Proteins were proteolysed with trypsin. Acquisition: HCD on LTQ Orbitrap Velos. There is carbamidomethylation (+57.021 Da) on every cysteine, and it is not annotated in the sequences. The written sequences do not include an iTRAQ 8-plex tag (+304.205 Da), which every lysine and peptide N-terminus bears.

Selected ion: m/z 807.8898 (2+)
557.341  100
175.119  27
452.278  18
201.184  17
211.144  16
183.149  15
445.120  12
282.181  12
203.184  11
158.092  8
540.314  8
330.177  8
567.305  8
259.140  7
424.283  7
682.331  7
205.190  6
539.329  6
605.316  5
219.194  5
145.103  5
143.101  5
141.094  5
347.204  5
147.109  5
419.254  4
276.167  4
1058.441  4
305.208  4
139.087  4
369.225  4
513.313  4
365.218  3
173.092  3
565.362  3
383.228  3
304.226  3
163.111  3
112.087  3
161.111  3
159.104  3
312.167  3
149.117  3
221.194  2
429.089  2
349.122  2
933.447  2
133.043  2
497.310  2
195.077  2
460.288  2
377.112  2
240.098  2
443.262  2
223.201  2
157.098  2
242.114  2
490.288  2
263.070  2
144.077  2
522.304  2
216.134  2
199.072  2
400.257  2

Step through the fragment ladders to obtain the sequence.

The neutral mass of the precursor (m/z 807.8898, 2+) is 1613.765 Da.

y series, C-terminal end first, starting from the mass of water plus a proton (19.018):
y1 175.119: +156.101 = R
y2 276.167: +101.048 = T
y3 347.204: +71.037 = A
y4 460.288: +113.084 = L/I
y5 557.341: +97.053 = P
y? 933.447: +376.106 = residues left unassigned
Delta (MH+ - last y): 681.33 = residues left unassigned

b series (read from the N-terminus; start 1.007, a proton):
b1 452.278: +451.271 = F with the terminal +304.21
b2 567.305: +115.027 = D
b3 682.331: +115.026 = D
b? 1058.441: +376.110 = residues left unassigned

Sequence with mass gaps: FDD[376.110]PLATR. L is written for L/I.

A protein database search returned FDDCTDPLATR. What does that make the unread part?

Gap 376.110 -> C[+57.0215]TD (376.105)
The peptide's calculated mass is 1613.766 Da.

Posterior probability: 0.99
Fragment assignments: y5 at 557.341, y1 at 175.119, b1 at 452.278, PL internal at 211.144, PL-CO internal at 183.149, PLA internal at 282.181, y1-NH3 at 158.092, y5-NH3 at 540.314, y3-NH3 at 330.177, b2 at 567.305, y2-NH3 at 259.140, a1 at 424.283, b3 at 682.331, y3 at 347.204, y2 at 276.167, b6 at 1058.441, whole tag at 305.208, AT internal at 173.092, PLAT internal at 383.228, imm R-NH3 at 112.087, y8 at 933.447, imm C(cam) at 133.043, y4 at 460.288, DCT internal at 377.112, y4-NH3 at 443.262